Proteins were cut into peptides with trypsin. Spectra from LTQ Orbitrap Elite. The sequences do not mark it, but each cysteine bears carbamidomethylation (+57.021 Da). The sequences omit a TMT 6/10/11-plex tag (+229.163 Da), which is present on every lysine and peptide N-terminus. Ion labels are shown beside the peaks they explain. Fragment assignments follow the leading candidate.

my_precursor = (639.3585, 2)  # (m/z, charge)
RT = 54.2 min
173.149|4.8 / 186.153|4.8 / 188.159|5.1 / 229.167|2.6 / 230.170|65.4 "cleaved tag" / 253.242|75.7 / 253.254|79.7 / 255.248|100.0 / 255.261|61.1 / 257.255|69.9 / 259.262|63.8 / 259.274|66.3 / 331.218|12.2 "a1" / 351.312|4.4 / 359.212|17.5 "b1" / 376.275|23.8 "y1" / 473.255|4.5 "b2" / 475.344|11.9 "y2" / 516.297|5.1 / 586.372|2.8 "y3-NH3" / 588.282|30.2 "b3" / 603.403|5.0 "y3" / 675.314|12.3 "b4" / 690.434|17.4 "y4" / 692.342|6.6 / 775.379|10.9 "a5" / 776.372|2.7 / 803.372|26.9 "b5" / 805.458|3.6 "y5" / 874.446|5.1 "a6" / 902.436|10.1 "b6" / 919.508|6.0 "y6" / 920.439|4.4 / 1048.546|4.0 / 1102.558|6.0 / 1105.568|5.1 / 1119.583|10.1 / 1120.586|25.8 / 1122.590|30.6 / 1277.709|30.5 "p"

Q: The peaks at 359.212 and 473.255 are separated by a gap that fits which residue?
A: The distance between the peaks is 114.043, which fits the residue mass of asparagine (N), 114.043.

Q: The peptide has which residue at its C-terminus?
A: Lysine, written K.

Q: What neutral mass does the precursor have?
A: 1276.702 Da, calculated as (m/z − 1.00728) × 2.

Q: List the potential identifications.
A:
- ENDSQVK (confidence 95%)

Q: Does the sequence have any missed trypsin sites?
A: No missed sites.